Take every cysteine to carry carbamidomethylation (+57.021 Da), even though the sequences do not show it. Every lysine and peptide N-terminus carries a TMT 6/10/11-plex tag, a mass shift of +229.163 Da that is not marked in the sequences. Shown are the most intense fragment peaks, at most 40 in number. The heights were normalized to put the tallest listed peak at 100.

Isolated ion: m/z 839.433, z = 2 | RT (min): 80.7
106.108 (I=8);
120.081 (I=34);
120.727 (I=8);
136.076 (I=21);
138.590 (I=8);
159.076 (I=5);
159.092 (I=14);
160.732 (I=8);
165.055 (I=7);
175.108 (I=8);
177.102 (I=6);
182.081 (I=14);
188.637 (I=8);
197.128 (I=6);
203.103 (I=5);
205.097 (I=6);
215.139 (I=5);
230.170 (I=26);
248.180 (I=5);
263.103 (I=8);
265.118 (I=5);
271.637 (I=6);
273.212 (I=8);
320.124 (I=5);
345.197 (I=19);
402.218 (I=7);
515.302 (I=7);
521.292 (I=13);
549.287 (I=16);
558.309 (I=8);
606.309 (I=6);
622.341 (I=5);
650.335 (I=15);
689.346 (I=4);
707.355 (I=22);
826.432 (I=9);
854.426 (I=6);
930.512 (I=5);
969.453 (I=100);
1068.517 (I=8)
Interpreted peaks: [(120.081, "imm. F"), (136.076, "imm. Y"), (159.076, "internal-TG"), (175.108, "internal-TT-CO"), (177.102, "internal-GF-CO"), (182.081, "y1"), (197.128, "internal-LT-H2O"), (203.103, "internal-TT"), (205.097, "internal-GF"), (215.139, "internal-LT"), (230.170, "whole tag"), (263.103, "internal-FD"), (265.118, "y2-H2O"), (320.124, "internal-GFD"), (345.197, "b1"), (402.218, "b2"), (521.292, "a3"), (549.287, "b3"), (622.341, "a4"), (650.335, "b4"), (689.346, "b5-H2O"), (707.355, "b5"), (826.432, "a6"), (854.426, "b6"), (969.453, "b7"), (1068.517, "b8")]
Candidate: DGFTGFDVLLTTY (99%)
Mods: only the fixed ones
Formula: C76[13C]4H117N14[15N]O24
Share of listed intensity explained: 78%
Cleavages seen: 9 of 12
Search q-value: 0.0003
From protein: SWI/SNF-related matrix-associated actin-dependent regulator of chromatin subfamily A containing DEAD/H box 1 homolog (Etl1, Q9VL72)
Taxon: Drosophila melanogaster
Neutral mass: 1676.851 Da
Peptide ends: one end was not made by the enzyme
Order not fixed by the main ion series: L9-T12

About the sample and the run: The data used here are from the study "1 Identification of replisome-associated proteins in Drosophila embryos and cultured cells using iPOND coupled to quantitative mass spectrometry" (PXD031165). The sample under study is from Drosophila melanogaster. Proteins were cut into peptides with trypsin. Fragmentation technique: HCD.